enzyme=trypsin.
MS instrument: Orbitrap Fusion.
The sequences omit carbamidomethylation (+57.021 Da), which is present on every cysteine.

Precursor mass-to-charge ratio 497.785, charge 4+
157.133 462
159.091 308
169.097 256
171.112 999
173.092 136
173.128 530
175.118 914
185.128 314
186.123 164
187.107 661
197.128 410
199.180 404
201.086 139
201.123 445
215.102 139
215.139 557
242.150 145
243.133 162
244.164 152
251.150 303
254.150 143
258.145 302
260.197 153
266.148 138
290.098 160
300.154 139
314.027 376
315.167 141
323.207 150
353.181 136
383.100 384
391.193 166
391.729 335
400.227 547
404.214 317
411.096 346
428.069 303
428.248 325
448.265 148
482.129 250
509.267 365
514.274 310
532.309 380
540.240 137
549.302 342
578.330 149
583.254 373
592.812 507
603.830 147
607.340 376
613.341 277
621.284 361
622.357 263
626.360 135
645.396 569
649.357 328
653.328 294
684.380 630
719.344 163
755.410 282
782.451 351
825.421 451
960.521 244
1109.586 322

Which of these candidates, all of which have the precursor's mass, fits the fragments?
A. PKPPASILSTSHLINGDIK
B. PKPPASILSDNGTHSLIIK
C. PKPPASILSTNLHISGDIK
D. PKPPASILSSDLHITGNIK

Answer: D, PKPPASILSSDLHITGNIK.

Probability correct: 0.99
Annotation: {"260.197": "y2", "532.309": "y5", "645.396": "y6", "782.451": "y7", "391.729": "y7(2+)", "448.265": "y8(2+)", "549.302": "y10(2+)", "592.812": "y11(2+)", "649.357": "y12(2+)", "323.207": "b3", "578.330": "b6", "258.145": "y5-NH3(2+)"}